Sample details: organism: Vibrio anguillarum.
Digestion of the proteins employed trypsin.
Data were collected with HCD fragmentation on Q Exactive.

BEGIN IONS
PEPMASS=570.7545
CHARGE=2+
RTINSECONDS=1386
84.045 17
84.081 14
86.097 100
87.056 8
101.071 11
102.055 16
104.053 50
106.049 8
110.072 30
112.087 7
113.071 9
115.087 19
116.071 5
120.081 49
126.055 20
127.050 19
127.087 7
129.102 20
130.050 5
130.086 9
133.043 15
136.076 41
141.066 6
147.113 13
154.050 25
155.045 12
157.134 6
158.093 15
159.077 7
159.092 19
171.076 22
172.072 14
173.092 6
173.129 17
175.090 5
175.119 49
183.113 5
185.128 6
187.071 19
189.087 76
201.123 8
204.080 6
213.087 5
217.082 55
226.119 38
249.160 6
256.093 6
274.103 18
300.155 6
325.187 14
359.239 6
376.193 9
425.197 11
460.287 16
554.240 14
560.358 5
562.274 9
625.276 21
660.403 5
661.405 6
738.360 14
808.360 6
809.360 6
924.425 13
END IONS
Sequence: SEGELAECFR
ID confidence: firm
Close rivals: -
Mods: none
Mass error: +2.4 ppm
Matched intensity: 44%
Backbone bonds with an ion: 7 of 9
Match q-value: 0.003
Order not shown by the fragments: S1-E2, C8-F9
Peak assignments: 84.045 (imm. E-H2O), 86.097 (imm. L/I), 102.055 (imm. E), 112.087 (imm. R-NH3), 120.081 (imm. F), 158.093 (y1-NH3), 175.119 (y1), 189.087 (a2), 217.082 (b2), 256.093 (b3-H2O), 274.103 (b3), 300.155 (int(GEL)), 425.197 (y3), 554.240 (y4), 625.276 (y5), 738.360 (y6), 924.425 (y8)